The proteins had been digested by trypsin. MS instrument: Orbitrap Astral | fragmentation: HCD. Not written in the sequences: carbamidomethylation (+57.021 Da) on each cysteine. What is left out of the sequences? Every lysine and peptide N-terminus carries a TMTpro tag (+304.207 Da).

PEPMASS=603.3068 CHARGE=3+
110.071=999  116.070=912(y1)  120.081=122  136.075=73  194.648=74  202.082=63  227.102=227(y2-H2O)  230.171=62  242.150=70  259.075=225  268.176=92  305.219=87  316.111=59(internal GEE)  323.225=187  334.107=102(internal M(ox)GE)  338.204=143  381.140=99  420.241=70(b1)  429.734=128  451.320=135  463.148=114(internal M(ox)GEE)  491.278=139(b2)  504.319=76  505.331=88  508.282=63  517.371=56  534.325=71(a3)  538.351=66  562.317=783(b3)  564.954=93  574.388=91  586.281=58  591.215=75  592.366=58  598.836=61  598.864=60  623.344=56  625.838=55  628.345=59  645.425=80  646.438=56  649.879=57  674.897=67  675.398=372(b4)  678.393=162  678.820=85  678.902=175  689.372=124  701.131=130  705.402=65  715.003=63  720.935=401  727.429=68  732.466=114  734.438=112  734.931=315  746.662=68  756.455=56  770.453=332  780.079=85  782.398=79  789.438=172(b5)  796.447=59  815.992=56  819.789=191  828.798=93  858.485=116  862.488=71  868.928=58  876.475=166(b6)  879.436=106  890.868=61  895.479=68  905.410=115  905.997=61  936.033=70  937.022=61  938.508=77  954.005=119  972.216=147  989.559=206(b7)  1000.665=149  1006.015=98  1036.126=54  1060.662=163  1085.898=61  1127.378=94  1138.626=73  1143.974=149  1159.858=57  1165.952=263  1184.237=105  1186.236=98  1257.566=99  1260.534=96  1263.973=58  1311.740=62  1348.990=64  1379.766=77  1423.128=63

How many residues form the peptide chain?
The peptide has 14 residues.

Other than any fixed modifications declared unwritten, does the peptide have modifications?
Yes: oxidation on M10.

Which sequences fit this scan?
DAAINSLLQM(ox)GEEP
Confidence: firm

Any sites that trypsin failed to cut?
No missed cleavages.

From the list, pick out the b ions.
b1, b2, b3, b4, b5, b6 and b7.

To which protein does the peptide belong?
Toll-interacting protein (TOLLIP, Q9H0E2), residues 261 to 274.

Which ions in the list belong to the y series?
y1.